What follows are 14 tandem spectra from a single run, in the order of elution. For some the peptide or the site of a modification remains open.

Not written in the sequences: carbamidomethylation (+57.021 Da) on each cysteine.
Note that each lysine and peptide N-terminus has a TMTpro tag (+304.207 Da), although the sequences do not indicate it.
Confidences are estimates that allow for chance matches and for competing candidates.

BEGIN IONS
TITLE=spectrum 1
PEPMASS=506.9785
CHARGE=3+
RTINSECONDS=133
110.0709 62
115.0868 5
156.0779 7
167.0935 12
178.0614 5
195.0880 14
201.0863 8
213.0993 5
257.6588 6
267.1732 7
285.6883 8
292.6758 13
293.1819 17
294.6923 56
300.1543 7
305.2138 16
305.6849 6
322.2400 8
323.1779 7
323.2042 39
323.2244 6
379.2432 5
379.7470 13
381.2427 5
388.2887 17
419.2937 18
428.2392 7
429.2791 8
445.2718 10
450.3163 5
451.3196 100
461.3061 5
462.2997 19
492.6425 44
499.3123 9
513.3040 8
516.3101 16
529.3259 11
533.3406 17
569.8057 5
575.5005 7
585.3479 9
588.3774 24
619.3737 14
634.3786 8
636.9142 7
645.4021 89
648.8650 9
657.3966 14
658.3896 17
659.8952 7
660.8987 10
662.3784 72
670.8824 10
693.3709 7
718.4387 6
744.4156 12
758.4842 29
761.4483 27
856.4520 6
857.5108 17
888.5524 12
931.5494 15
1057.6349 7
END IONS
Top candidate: R(+0.98)AEVLGHK
P(correct): 90%
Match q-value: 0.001
Source protein: Septin-9 (SEPTIN9, Q9UHD8)
Taxon: Homo sapiens
Ions assigned: 110.0709 is imm H, 167.0935 is internal GH-CO, 195.0880 is internal GH, 201.0863 is internal AE, 267.1732 is b2^2+, 294.6923 is y2^2+, 300.1543 is internal AEV, 305.2138 is intact tag, 323.1779 is b3-NH3^2+, 323.2042 is y3^2+, 379.7470 is y4^2+, 429.2791 is y5^2+, 451.3196 is y1, 462.2997 is b1, 516.3101 is b2-NH3, 529.3259 is y7^2+, 533.3406 is b2, 588.3774 is y2, 634.3786 is a3, 645.4021 is y3, 662.3784 is b3, 744.4156 is b4-NH3, 758.4842 is y4, 761.4483 is b4, 857.5108 is b5-NH3, 931.5494 is b6, 1057.6349 is y7

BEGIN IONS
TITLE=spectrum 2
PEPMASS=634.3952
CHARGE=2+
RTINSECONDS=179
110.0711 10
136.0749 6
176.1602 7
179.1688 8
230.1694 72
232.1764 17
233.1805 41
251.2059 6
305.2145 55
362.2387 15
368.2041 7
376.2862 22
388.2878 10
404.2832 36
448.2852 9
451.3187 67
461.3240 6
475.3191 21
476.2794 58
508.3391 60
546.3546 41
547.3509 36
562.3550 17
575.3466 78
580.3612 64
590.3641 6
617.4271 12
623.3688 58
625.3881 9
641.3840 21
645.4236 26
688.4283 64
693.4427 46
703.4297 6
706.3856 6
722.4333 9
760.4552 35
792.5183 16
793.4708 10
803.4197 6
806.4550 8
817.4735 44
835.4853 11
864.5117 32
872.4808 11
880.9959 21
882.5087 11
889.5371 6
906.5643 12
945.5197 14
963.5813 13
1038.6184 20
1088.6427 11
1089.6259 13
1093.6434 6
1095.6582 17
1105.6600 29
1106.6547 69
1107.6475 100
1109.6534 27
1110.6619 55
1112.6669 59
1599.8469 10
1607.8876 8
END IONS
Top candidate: VAAVN(+0.98)GK
P(correct): 99%
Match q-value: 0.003
Source protein: Neural cell adhesion molecule 2 (NCAM2, O15394)
Taxon: Homo sapiens
Ions assigned: 305.2145 is intact tag, 376.2862 is a1, 404.2832 is b1, 451.3187 is y1, 475.3191 is b2, 508.3391 is y2, 546.3546 is b3, 617.4271 is a4, 623.3688 is y3, 625.3881 is prec-H2O^2+, 645.4236 is b4, 722.4333 is y4, 760.4552 is b5, 793.4708 is y5, 817.4735 is b6, 864.5117 is y6

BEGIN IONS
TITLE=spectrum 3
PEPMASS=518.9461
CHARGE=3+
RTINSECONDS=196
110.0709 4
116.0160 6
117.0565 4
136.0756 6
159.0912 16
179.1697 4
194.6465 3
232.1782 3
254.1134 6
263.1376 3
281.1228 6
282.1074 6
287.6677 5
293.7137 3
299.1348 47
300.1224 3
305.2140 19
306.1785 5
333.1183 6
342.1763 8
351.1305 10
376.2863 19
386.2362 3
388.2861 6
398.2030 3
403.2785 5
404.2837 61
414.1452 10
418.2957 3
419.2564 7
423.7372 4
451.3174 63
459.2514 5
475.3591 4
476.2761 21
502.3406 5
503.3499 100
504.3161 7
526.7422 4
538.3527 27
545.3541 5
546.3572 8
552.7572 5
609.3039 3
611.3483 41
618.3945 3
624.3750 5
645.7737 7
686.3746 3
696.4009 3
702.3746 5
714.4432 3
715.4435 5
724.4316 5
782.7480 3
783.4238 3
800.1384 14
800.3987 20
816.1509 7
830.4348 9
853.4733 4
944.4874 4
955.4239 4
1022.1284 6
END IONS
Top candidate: VVPDS(-18.01)CCK
P(correct): 45%
Other possibilities: VVPD(-18.01)SCCK 40%
Localization is not certain.
Source protein: CD151 antigen (CD151, P48509)
Taxon: Homo sapiens
Ions assigned for the leading candidate: 282.1074 is internal PDS(-18.01), 305.2140 is intact tag, 306.1785 is y2^2+, 376.2863 is a1, 404.2837 is b1, 451.3174 is y1, 475.3591 is a2, 503.3499 is b2, 526.7422 is y6^2+, 611.3483 is y2, 944.4874 is b6, 955.4239 is y5

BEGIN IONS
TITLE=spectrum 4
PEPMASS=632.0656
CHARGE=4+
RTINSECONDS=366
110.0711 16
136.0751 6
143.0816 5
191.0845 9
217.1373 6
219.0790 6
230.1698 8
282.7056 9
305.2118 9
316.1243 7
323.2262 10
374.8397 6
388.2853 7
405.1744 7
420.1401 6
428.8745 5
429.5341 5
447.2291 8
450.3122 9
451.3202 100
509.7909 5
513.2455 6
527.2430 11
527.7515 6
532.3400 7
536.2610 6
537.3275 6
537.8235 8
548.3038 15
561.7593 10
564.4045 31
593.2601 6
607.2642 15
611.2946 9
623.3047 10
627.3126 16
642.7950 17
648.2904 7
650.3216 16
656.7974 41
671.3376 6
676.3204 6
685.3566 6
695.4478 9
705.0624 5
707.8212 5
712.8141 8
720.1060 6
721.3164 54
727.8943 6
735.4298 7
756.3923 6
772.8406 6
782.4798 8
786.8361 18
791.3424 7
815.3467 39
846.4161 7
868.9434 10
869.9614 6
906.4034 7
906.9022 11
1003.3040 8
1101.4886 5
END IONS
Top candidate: QDHAHCCVEMGLSMIK isolated at M+1
P(correct): 99%
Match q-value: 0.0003
Source protein: Adenylate cyclase type 8 (ADCY8, P40145)
Taxon: Homo sapiens
Ions assigned: 110.0711 is imm H, 191.0845 is internal SM-CO, 219.0790 is internal SM, 282.7056 is y2^2+, 305.2118 is intact tag, 405.1744 is b7^3+, 420.1401 is internal CCV, 447.2291 is b5^2+, 451.3202 is y1, 527.2430 is b6^2+, 548.3038 is b2, 564.4045 is y2, 607.2642 is b7^2+, 627.3126 is prec-H2O^4+, 648.2904 is b8-NH3^2+, 656.7974 is b8^2+, 685.3566 is b3, 695.4478 is y3, 712.8141 is b9-NH3^2+, 721.3164 is b9^2+, 756.3923 is b4, 782.4798 is y4, 786.8361 is b10^2+, 815.3467 is b11^2+, 906.4034 is b13-H2O^2+, 906.9022 is b13-NH3^2+

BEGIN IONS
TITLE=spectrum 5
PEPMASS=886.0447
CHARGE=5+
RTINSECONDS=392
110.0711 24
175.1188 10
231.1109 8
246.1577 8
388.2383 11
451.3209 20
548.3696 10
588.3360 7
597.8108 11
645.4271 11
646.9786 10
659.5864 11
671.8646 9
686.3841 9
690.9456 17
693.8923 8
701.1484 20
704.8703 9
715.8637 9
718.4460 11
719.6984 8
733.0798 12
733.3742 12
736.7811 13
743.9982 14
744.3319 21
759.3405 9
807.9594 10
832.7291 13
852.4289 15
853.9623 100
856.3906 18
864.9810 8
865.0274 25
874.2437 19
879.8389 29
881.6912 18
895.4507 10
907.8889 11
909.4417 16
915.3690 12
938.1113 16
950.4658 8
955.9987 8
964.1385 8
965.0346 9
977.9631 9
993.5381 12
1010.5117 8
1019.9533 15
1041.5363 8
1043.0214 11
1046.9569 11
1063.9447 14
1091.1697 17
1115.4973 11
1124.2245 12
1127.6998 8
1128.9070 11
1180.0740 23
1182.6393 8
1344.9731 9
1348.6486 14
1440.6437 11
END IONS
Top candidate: GVSPNYPRPCQPCHCDPIGSLNEVCVKDEK isolated at M+1
P(correct): 90%
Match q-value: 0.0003
Source protein: Laminin subunit alpha-2 (LAMA2, P24043)
Taxon: Homo sapiens
Ions assigned: 110.0711 is imm H, 451.3209 is y1, 588.3360 is b8^2+, 693.8923 is y6^2+, 743.9982 is b16^3+, 744.3319 is b16^3+ isotope, 807.9594 is y8^2+, 864.9810 is y9^2+, 909.4417 is b13^2+, 965.0346 is y11^2+, 977.9631 is b14^2+, 993.5381 is y12^2+, 1115.4973 is b16^2+, 1127.6998 is y4

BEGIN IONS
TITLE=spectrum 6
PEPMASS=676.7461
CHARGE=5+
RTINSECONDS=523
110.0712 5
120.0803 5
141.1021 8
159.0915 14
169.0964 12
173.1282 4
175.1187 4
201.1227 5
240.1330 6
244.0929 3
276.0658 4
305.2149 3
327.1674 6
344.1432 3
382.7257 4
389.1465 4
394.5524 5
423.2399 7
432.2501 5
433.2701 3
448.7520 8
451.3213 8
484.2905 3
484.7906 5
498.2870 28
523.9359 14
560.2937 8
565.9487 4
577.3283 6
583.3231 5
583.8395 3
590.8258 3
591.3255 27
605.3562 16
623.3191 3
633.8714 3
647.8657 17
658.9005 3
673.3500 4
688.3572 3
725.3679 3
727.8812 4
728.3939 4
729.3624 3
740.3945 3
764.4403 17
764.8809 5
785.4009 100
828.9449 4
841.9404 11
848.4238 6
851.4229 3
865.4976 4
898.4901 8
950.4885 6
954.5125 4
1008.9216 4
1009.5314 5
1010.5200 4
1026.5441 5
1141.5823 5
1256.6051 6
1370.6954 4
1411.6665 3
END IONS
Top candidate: NRPSHVWLCDLPAASLN(+0.98)DQLPQHTFR isolated at M+2
P(correct): 90%
Source protein: Geranylgeranyl transferase type-2 subunit alpha (RABGGTA, Q92696)
Taxon: Homo sapiens
Ions assigned: 110.0712 is imm H, 120.0803 is imm F, 141.1021 is internal PA-CO, 159.0915 is imm W, 169.0964 is internal PA, 173.1282 is internal SL-CO, 175.1187 is y1, 201.1227 is internal SL, 240.1330 is internal PAA, 244.0929 is internal DQ, 276.0658 is internal CD, 305.2149 is intact tag, 327.1674 is internal PAAS, 344.1432 is internal LN(+0.98)D, 389.1465 is internal LCD, 394.5524 is b7^3+, 423.2399 is y3, 432.2501 is b8^3+, 448.7520 is b5^2+, 498.2870 is b6^2+, 523.9359 is b10^3+, 560.2937 is y4, 565.9487 is y15^3+, 591.3255 is b7^2+, 647.8657 is b8^2+, 688.3572 is y5, 727.8812 is b9^2+, 785.4009 is y6, 841.9404 is b11^2+, 848.4238 is y15^2+, 898.4901 is y7, 1009.5314 is y8-NH3, 1026.5441 is y8, 1141.5823 is y9, 1256.6051 is y10

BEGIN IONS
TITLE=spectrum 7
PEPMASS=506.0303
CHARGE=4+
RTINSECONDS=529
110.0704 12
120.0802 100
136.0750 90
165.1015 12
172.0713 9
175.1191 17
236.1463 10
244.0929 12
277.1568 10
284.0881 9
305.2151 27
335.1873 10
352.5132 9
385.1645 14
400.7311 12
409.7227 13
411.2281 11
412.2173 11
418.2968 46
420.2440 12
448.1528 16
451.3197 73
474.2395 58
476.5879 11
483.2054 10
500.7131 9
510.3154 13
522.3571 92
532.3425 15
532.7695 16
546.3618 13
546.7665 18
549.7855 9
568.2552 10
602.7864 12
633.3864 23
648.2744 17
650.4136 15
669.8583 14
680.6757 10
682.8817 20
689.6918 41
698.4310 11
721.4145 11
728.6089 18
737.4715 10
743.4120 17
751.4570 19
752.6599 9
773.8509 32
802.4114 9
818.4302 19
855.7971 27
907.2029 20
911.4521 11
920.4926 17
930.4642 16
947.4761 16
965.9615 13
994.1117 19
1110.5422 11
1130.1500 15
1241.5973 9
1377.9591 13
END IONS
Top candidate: LNDGNEYLFQAK isolated at M+1
P(correct): 99%
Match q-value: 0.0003
Source protein: Spectrin beta chain, non-erythrocytic 1 (SPTBN1, Q01082)
Taxon: Homo sapiens
Ions assigned: 120.0802 is imm F, 136.0750 is imm Y, 305.2151 is intact tag, 418.2968 is b1, 451.3197 is y1, 522.3571 is y2, 532.3425 is b2, 633.3864 is y3-NH3, 650.4136 is y3, 818.4302 is b5, 930.4642 is b6-NH3, 947.4761 is b6, 1110.5422 is b7

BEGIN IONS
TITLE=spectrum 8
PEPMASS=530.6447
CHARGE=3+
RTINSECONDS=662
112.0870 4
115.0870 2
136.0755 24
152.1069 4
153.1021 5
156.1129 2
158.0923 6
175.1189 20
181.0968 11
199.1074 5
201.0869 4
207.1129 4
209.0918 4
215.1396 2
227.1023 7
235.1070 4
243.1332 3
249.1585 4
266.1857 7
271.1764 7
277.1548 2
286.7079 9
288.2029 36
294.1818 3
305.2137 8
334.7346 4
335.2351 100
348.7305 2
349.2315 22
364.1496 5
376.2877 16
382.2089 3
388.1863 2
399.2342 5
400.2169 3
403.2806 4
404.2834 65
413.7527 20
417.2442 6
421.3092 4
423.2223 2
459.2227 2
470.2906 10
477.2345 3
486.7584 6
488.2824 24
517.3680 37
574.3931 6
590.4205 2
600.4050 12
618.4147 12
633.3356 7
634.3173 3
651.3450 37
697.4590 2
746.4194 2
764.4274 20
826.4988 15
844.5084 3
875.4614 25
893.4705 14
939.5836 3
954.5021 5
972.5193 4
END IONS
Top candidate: VLTPE(-18.01)LYAELR
P(correct): 50%
Ions assigned: 112.0870 is imm R-NH3, 136.0755 is imm Y, 158.0923 is y1-NH3, 175.1189 is y1, 181.0968 is internal PE(-18.01)-CO, 199.1074 is internal TP, 201.0869 is internal AE, 207.1129 is internal YA-CO, 209.0918 is internal PE(-18.01), 215.1396 is internal LT, 235.1070 is internal YA, 243.1332 is internal EL, 249.1585 is internal LY-CO, 271.1764 is y2-NH3, 277.1548 is internal LY, 288.2029 is y2, 305.2137 is intact tag, 364.1496 is internal YAE, 376.2877 is a1, 388.1863 is internal E(-18.01)LY, 399.2342 is y3-H2O, 400.2169 is y3-NH3, 404.2834 is b1, 417.2442 is y3, 423.2223 is internal LTPE(-18.01), 459.2227 is internal E(-18.01)LYA, 477.2345 is internal LYAE, 486.7584 is y8^2+, 488.2824 is y4, 517.3680 is b2, 590.4205 is a3, 600.4050 is b3-H2O, 618.4147 is b3, 633.3356 is y5-H2O, 634.3173 is y5-NH3, 651.3450 is y5, 697.4590 is b4-H2O, 746.4194 is y6-H2O, 764.4274 is y6, 826.4988 is b5, 875.4614 is y7, 939.5836 is b6, 954.5021 is y8-H2O, 972.5193 is y8

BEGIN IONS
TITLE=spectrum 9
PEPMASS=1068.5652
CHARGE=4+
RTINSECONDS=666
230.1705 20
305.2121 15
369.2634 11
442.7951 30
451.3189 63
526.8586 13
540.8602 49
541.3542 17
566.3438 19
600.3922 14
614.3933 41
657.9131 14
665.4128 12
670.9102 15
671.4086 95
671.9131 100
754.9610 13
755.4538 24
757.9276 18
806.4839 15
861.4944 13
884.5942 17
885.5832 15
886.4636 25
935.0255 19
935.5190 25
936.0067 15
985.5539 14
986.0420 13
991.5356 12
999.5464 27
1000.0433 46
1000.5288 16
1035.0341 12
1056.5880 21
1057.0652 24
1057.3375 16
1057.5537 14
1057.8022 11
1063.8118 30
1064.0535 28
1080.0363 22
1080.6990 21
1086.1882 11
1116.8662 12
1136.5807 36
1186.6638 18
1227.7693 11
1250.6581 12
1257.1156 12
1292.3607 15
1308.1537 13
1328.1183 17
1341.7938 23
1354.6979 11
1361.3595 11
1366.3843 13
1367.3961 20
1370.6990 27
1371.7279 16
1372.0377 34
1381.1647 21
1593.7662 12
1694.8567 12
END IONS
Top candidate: KFPVFNPATEEELCQVEEGDKEDVDK isolated at M+2
P(correct): 99%
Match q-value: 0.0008
Source protein: Aldehyde dehydrogenase 1A1 (ALDH1A1, P00352)
Taxon: Homo sapiens
Ions assigned: 305.2121 is intact tag, 369.2634 is b1^2+, 442.7951 is b2^2+, 451.3189 is y1, 540.8602 is b4^2+, 566.3438 is y2, 614.3933 is b5^2+, 665.4128 is y3, 671.4086 is b6^2+, 671.9131 is b6^2+ isotope, 755.4538 is b8^2+, 861.4944 is b10-H2O^2+, 884.5942 is b2, 886.4636 is y10^2+, 935.0255 is b11^2+, 935.5190 is b11^2+ isotope, 936.0067 is y11^2+, 999.5464 is b12^2+, 1000.0433 is y12^2+, 1063.8118 is prec-NH3^4+, 1064.0535 is prec-NH3^4+ isotope, 1080.0363 is y13^2+, 1080.6990 is b4, 1136.5807 is y14^2+, 1227.7693 is b5, 1257.1156 is y16-NH3^2+, 1341.7938 is b6

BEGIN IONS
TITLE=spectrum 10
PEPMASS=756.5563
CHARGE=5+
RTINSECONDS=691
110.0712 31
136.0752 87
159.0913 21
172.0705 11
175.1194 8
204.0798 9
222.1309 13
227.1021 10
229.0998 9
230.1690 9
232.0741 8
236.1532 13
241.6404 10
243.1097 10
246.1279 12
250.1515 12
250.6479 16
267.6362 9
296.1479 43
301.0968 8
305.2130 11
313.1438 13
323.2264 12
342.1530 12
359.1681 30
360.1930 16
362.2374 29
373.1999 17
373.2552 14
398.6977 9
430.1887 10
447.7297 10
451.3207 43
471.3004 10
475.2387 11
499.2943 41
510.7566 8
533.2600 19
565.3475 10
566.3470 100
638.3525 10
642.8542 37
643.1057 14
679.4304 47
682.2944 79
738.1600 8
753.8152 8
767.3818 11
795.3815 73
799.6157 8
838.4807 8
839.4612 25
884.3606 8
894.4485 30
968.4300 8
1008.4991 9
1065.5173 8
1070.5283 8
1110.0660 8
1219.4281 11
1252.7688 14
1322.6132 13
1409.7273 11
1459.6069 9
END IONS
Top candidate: CCGLVNGAADWGNNFQHYPELCACLDK isolated at M+1
P(correct): 90%
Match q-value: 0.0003
Source protein: Tetraspanin-8 (TSPAN8, P19075)
Taxon: Homo sapiens
Ions assigned: 110.0712 is imm H, 136.0752 is imm Y, 159.0913 is imm W, 172.0705 is internal NG, 204.0798 is internal CA-CO, 227.1021 is internal PE, 232.0741 is internal CA, 243.1097 is internal NGA, 305.2130 is intact tag, 451.3207 is y1, 566.3470 is y2, 679.4304 is y3, 682.2944 is b3, 767.3818 is a4, 795.3815 is b4, 839.4612 is y4, 894.4485 is b5, 1008.4991 is b6, 1065.5173 is b7, 1070.5283 is y6, 1322.6132 is b10

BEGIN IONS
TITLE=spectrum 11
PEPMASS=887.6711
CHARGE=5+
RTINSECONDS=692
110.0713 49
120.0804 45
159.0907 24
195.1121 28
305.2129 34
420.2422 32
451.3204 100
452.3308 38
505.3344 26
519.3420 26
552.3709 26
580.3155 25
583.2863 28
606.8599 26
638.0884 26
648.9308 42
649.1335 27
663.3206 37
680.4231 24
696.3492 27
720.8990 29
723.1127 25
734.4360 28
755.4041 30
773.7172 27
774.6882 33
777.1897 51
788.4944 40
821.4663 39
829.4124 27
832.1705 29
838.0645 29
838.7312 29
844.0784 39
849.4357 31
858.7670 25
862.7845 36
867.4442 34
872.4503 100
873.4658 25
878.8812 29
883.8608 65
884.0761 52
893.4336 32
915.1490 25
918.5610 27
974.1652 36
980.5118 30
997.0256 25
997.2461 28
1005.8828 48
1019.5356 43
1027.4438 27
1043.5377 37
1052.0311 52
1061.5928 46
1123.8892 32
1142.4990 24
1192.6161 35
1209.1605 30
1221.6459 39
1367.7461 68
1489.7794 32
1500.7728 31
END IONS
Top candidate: SIQTSPTEEGGVLTLPPVDGLPGRPPCPPGAESGPQTK isolated at M+2
P(correct): 60%
Ions assigned: 305.2129 is intact tag, 451.3204 is y1, 505.3344 is b2, 552.3709 is y2, 680.4231 is y3, 734.4360 is b4, 821.4663 is b5, 872.4503 is y23^3+, 883.8608 is prec-NH3^5+

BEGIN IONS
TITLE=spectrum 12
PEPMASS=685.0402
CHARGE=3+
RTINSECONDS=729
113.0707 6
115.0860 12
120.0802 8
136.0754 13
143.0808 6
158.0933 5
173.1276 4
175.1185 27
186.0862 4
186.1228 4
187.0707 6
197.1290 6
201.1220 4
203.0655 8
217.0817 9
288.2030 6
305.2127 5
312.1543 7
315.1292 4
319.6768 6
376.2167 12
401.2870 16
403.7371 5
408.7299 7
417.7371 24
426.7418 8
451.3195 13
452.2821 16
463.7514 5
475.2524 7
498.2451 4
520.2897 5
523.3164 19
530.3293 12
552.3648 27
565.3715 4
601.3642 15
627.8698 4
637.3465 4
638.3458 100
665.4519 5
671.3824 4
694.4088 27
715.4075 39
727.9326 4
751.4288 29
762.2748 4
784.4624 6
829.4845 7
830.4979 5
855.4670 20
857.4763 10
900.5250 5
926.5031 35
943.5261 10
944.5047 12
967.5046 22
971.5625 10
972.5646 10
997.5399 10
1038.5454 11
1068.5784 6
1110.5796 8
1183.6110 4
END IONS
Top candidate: FADLTDAAARN(+0.98)AELLR isolated at M+1
P(correct): 90%
Source protein: Glial fibrillary acidic protein (GFAP, P14136)
Taxon: Homo sapiens
Ions assigned: 115.0860 is internal AA-CO, 120.0802 is imm F, 143.0808 is internal AA, 158.0933 is y1-NH3, 175.1185 is y1, 187.0707 is internal AD, 217.0817 is internal TD, 288.2030 is y2, 305.2127 is intact tag, 401.2870 is y3, 452.2821 is b1, 463.7514 is y8-NH3^2+, 523.3164 is b2, 530.3293 is y4, 601.3642 is y5, 638.3458 is b3, 751.4288 is b4, 855.4670 is y7-NH3, 926.5031 is y8-NH3, 943.5261 is y8, 967.5046 is b6, 997.5399 is y9-NH3, 1038.5454 is b7, 1068.5784 is y10-NH3, 1183.6110 is y11-NH3

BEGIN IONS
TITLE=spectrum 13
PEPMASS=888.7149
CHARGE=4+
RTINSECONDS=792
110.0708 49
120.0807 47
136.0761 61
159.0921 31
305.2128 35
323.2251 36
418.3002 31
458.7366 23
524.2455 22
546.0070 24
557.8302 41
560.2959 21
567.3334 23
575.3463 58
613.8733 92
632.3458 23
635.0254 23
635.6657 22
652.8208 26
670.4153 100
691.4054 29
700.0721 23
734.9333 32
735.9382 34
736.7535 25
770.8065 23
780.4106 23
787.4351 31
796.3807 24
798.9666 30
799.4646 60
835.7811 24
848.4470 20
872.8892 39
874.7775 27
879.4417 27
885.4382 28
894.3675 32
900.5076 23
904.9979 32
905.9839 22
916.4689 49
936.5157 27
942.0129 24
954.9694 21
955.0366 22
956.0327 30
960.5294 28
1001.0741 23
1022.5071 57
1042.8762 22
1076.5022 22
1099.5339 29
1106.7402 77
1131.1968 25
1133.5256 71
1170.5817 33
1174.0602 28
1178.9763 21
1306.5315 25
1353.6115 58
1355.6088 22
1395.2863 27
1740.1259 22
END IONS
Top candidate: KDFNLLEQTETLGVGYGCPEDSLISR isolated at M+2
P(correct): 90%
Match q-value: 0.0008
Source protein: Laminin subunit alpha-4 (LAMA4, Q16363)
Taxon: Homo sapiens
Ions assigned: 120.0807 is imm F, 136.0761 is imm Y, 305.2128 is intact tag, 458.7366 is y8^2+, 575.3463 is y5, 613.8733 is b5^2+, 670.4153 is b6^2+, 734.9333 is b7^2+, 798.9666 is b8^2+, 799.4646 is b8^2+ isotope, 904.9979 is b10-H2O^2+, 916.4689 is y8, 1076.5022 is y9, 1133.5256 is y10, 1353.6115 is y12

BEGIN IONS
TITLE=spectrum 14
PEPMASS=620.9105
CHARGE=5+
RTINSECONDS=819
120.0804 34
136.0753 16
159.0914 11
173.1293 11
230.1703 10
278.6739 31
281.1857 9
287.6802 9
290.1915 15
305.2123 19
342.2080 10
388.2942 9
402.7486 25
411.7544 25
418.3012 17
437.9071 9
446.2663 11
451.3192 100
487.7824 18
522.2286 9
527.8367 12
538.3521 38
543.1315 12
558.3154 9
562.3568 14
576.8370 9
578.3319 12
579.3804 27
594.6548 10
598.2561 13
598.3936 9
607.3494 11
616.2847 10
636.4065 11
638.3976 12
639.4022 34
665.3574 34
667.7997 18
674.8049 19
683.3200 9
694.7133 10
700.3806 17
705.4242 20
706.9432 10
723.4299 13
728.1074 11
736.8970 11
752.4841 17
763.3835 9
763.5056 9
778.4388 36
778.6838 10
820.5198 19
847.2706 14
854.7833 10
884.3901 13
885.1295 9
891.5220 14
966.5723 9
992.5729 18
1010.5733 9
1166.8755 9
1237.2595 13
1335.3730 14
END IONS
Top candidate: LCSLLDSEDYNTCEGAFGALQK isolated at M+1
P(correct): 90%
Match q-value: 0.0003
Source protein: Transportin-1 (TNPO1, Q92973)
Taxon: Homo sapiens
Ions assigned: 120.0804 is imm F, 136.0753 is imm Y, 290.1915 is y2^2+, 305.2123 is intact tag, 418.3012 is b1, 451.3192 is y1, 562.3568 is y2-NH3, 578.3319 is b2, 579.3804 is y2, 665.3574 is b3, 763.5056 is y4, 778.4388 is b4, 820.5198 is y5, 891.5220 is b5

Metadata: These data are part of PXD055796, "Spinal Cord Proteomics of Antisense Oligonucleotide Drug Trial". This sample is of Homo sapiens origin. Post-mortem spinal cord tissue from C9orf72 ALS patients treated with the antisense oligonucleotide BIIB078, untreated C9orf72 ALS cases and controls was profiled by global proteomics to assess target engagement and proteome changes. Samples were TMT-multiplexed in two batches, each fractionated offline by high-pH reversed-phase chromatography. Sample conditions: run type: fraction series; material: spinal cord tissue; extract: high-pH reversed-phase peptide fraction; fraction: 86. Enzyme used for proteolysis: trypsin. MS/MS on Orbitrap Astral, fragmentation by HCD.